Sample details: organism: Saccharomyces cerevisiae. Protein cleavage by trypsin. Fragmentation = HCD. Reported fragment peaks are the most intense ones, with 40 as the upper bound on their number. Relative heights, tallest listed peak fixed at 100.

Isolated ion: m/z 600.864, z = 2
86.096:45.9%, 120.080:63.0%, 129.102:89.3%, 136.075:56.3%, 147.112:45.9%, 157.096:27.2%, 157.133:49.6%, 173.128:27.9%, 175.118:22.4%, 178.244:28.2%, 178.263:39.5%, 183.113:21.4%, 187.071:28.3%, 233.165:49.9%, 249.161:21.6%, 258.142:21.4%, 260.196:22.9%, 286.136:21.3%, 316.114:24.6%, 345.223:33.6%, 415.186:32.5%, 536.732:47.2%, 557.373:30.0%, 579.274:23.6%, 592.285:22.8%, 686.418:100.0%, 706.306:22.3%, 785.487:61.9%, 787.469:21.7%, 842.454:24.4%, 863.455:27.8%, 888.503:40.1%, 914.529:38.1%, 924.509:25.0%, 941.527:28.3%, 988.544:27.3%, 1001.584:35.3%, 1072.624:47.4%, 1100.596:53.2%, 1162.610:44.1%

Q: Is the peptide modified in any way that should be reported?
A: No reportable modification.

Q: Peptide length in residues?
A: Residue count: 11.

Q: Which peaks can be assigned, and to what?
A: 86.096 -> Imm-L/I | 129.102 -> y(1)-H2O | 147.112 -> y(1) | 183.113 -> b(2)-NH3 | 260.196 -> y(2) | 842.454 -> b(8) | 888.503 -> y(8) | 924.509 -> b(9)-NH3 | 941.527 -> b(9) | 1001.584 -> y(9) | 1072.624 -> y(10)

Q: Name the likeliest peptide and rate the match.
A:
1. KALTDALEVIK [99%]